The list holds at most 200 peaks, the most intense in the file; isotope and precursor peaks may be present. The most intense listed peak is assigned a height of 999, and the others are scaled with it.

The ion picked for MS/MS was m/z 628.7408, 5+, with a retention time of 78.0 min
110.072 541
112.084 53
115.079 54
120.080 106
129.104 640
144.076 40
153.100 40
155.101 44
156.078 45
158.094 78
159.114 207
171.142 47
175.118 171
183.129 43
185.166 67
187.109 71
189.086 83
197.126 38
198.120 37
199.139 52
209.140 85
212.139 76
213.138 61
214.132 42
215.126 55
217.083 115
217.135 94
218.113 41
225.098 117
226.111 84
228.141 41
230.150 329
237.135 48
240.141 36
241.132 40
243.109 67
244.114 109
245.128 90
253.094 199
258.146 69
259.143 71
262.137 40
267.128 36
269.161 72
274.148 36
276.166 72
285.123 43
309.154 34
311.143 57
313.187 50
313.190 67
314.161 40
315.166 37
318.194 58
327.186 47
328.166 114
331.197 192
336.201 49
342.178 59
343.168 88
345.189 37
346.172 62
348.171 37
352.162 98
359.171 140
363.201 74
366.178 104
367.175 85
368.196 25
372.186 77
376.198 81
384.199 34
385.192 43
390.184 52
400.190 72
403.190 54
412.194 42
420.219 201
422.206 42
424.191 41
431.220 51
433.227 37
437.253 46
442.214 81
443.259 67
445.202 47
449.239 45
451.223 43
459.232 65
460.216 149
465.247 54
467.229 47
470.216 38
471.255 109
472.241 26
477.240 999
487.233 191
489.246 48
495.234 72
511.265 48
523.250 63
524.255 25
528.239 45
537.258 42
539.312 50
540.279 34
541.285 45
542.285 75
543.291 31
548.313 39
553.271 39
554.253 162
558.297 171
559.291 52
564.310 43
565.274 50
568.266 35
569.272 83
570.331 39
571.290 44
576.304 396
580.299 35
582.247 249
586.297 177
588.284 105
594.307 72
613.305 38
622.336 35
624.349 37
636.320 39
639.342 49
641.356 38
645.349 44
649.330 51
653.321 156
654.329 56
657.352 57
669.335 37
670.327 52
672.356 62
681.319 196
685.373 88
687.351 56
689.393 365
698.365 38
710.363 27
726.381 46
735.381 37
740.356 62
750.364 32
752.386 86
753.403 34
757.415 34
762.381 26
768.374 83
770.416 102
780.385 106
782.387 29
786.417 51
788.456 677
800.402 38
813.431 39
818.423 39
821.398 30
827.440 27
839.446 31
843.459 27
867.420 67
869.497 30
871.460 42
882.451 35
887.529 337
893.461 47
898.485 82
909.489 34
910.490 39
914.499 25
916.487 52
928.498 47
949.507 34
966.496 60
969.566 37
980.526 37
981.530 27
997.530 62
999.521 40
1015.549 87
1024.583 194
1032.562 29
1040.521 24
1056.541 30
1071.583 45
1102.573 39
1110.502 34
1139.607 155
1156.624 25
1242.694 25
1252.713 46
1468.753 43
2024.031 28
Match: TKTPFNQVVKDAGVSVSEIDHVVLVGGSTR - near certain
Formula: C137H227N39O45
Share of listed intensity explained: 48%
Bond coverage: 15 of 29
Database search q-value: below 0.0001
Protein match: Chaperone protein DnaK (dnaK, Q8NLY6)
Order taken from the database: T1-K2, P4-V8, K10-I19
Fragment assignments: 477.240 [y5], 788.456 [y8], 110.072 [immonium H], 576.304 [y6], 689.393 [y7], 887.529 [y9], 230.150 [b2], 159.114 [int. VS-CO], 420.219 [y4], 253.094 [int. DH], 1024.583 [y10], 331.197 [b3], 586.297 [int. PFNQV], 175.118 [y1], 558.297 [b5-NH3], 1139.607 [y11], 460.216 [y5-NH3], 359.171 [int. PFN], 225.098 [int. DH-CO], 217.083 [int. SE], 120.080 [immonium F], 366.178 [int. IDH], 352.162 [int. DHV], 217.135 [int. PF-CO], 245.128 [int. PF], 1015.549 [b9], 209.140 [int. HV-CO], 189.086 [int. ST], 898.485 [b8-H2O], 158.094 [y1-NH3], 372.186 [int. KDAG], 212.139 [b2-H2O], 363.201 [y3], 276.166 [y2], 187.109 [int. VS], 259.143 [y2-NH3], 243.109 [int. NQ], 459.232 [y5-H2O], 346.172 [y3-NH3], 342.178 [int. NQV], 465.247 [int. IDHV], 403.190 [y4-NH3], 916.487 [b8], 313.187 [b3-H2O], 336.201 [int. HVV], 489.246 [int. FNQV], 237.135 [int. HV], 726.381 [y14-NH3^2], 871.460 [b17-NH3^2], 315.166 [int. KDA], 345.189 [y3-H2O], 827.440 [b16-H2O^2]

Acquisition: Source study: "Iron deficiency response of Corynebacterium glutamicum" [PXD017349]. The sample material stems from Corynebacterium glutamicum ATCC 13032. The sample: strain: ATCC 13032; genotype: wild type; material: cells; medium: glucose minimal medium; time: late exponential phase; treatment: regular iron; dose: 36 µM iron. The peptides come from proteins digested with trypsin. MS/MS acquired on TripleTOF 6600.